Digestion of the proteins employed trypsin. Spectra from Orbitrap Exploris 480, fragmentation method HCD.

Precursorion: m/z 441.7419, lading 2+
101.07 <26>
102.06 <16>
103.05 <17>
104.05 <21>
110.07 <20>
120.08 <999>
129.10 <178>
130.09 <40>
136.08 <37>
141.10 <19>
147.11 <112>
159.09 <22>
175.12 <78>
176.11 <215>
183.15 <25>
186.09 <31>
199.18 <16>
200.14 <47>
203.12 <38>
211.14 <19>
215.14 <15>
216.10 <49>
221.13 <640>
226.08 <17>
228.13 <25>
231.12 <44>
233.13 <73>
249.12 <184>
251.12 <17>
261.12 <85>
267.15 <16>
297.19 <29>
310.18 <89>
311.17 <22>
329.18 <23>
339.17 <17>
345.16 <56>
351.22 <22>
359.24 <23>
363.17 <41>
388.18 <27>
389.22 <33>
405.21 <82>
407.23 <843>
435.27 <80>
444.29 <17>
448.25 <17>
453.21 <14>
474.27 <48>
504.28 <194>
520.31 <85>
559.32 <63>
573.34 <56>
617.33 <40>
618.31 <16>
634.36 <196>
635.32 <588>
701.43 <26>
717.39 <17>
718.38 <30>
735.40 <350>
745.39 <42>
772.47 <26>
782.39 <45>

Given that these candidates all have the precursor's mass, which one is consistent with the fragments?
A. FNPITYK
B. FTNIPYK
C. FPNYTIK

B, i.e. FTNIPYK. Count of matched b and y ions: 3 for A, 8 for B and 2 for C.

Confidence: secure, 99%
Fragment assignments: immonium F = 120.08; y1-H2O = 129.10; y1-NH3 = 130.09; immonium Y = 136.08; y1 = 147.11; internal-IP-CO = 183.15; internal-NI-CO = 200.14; internal-IP = 211.14; internal-TN = 216.10; a2 = 221.13; internal-NI = 228.13; b2-H2O = 231.12; internal-PY-CO = 233.13; b2 = 249.12; internal-PY = 261.12; y2 = 310.18; internal-TNI = 329.18; b3-H2O = 345.16; b3 = 363.17; y3-H2O = 389.22; y3 = 407.23; y4 = 520.31; y5-NH3 = 617.33; y5 = 634.36; y6-H2O = 717.39; y6-NH3 = 718.38; y6 = 735.40
Likely interfering peptide: TFMVTER/2 at m/z 442.22, with y1 = 175.12; y3 = 405.21; y4 = 504.28; y5 = 635.32; y6 = 782.39